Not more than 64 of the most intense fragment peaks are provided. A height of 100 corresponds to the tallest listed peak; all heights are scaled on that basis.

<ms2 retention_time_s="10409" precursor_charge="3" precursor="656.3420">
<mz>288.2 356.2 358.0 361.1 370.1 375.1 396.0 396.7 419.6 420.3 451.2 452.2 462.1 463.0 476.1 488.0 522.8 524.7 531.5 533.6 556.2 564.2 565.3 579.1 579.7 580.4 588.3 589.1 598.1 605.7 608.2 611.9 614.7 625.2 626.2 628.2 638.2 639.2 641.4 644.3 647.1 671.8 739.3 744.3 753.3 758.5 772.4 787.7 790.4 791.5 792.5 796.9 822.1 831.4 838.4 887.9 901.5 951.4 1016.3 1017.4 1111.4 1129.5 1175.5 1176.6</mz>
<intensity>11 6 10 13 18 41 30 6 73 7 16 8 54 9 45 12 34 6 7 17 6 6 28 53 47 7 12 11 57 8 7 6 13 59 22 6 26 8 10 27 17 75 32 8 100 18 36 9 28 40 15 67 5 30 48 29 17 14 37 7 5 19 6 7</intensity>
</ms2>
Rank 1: (+304.21)-SM(+15.99)SLVLDEFYSSLR [high, 99%]
Modifications: a TMTpro tag on the N-terminus and oxidation on M2
Elemental formula: C81[13C]7H140N18[15N]2O28S
Monoisotopic mass: 1966.0042 Da
Precursor error: -0.0 ppm
Cleavages seen: 9 of 13
Organism: Mus musculus
Order taken from the database: S1-L4, L13-R14
Explained peaks: 753.3 [b10++]; 671.8 [b9++ or y11++]; 796.9 [b11++]; 625.2 [y5+]; 598.1 [b8++ or a3+]; 462.1 [y4+]; 838.4 [b5+]; 375.1 [y3+]; 1016.3 [y8+]; 772.4 [y6+]; 739.3 [b4+]; 831.4 [b12-H2O++]; 887.9 [b13-H2O++]; 565.3 [y9++]; 1129.5 [y9+]; 370.1 [b4++]; 533.6 [b7++]; 451.2 [y7++]; 951.4 [b6+]; 614.7 [y10++]; 288.2 [y2+]; 463.0 [y4+ isotope]; 605.7 [y10-H2O++]; 744.3 [b10-H2O++]; 1017.4 [y8+ isotope]; 556.2 [y9-H2O++]; 524.7 [b7-H2O++]; 1111.4 [y9-H2O+]

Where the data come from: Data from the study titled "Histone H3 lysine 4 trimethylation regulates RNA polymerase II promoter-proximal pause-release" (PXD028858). Taxonomy: Mus musculus. Recorded for this sample: strain: E14 embryonic stem cells, DPY30-mAID; material: cells; extract: immunoprecipitate; mixed conditions: vehicle (DMSO) 0 h and auxin 8 h; anti-RNA polymerase II and IgG control pull-downs. The protein sample was treated with trypsin for digestion. Fragmentation was carried out by CID, with Orbitrap Fusion Lumos as the instrument. Fragment tolerance: 0.5 m/z.